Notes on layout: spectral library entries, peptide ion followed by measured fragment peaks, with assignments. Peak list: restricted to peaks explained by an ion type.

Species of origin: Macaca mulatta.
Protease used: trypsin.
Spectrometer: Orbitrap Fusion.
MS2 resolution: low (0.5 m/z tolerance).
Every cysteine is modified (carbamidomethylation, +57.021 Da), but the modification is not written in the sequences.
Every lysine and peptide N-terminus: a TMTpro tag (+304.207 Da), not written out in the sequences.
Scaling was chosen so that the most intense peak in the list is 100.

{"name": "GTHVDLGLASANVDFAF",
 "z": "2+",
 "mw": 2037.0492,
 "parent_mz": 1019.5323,
 "mass": [937.5,901.9,827.9,770.4,1168.6,720.9,1097.6,927.4,1169.7,584.9,814.4,1098.6,984.5,699.3,1326.6,1111.5,1112.4,815.5,1327.7,941.4,1440.6,1224.6,600.3,712.4,870.4],
 "height": [100,61,56,40,32,32,28,16,16,12,12,12,12,12,11,9,8,7,7,7,7,7,6,5,5],
 "ion": ["b16 2+","b15 2+","b14 2+","b13 2+","b9","b12 2+","b8","b6","b9 13C","b9 2+","b5","b8 13C","b7","b4","b11","y11","y11 13C","b5 13C","b11 13C","y9","b12","y12","b3","y6","y8"]}
Estimated confidence: 99%

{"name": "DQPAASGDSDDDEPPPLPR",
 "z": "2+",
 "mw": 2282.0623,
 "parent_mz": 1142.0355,
 "mass": [676.5,1607.7,1478.6,1046.6,1735.8,805.5,1237.6,1846.8,1608.7,920.5,420.3,1035.5,787.4,1496.7,1363.7,677.4,548.3,1736.8,1847.9,716.3,1567.7,1863.9,1409.7,1248.6,1238.6,1845.8,1047.5,806.4,874.4,579.4,1036.6,921.5,1497.6,1638.8,520.3],
 "height": [100,54,42,36,36,35,34,30,22,21,19,19,19,18,18,17,15,15,14,11,11,11,11,9,9,7,7,7,6,5,5,5,4,4,4],
 "ion": ["y6","b13","b12","b8","y17","y7","y11","y18-NH3","b13 13C","y8","b1","y9","b5","y14","b11","y6 13C","b2","y17 13C","y18-NH3 13C","b4","y15","y18","y13","b10","y11 13C","y18-H2O","b8 13C","y7 13C","b6","y5","y9 13C","y8 13C","y14 13C","y16","a2"]}
Estimated confidence: 99%